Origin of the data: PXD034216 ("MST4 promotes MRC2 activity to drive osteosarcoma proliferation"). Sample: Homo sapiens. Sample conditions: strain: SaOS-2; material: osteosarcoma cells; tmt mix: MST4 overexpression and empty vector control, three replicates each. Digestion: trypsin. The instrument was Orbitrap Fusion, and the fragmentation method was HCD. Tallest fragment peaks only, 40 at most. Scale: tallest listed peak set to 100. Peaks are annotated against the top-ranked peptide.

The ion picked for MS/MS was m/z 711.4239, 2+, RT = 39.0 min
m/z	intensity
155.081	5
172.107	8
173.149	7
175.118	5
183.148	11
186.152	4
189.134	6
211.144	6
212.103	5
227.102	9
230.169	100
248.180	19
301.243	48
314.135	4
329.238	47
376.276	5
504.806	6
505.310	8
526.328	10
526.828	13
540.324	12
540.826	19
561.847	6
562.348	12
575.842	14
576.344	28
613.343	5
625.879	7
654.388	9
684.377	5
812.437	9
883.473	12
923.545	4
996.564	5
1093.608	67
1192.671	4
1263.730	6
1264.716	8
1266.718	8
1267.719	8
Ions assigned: y1+ +R (175.118), y7+ (613.343), y8+ +A (684.377), y10+ +GA (812.437), y11+ +A (883.473), y12+ +L (996.564), y13+ +P (1093.608), b1+ +[+229.1629]-V (329.238), b9+ (923.545), a1+ (301.243), int GGP (212.103), whole tag (230.169)
Assignment: [+229.1629]-VPLAGAAGGPGIGR [near certain]
Mass error: -1.5 ppm; Explained intensity: 54%; Bond coverage: 8 of 13; From protein: Small nuclear ribonucleoprotein-associated proteins B and B' (SNRPB, P14678); Location: 95-108; Species: Homo sapiens; Stretches of unproven order: G5-A6, P10-G13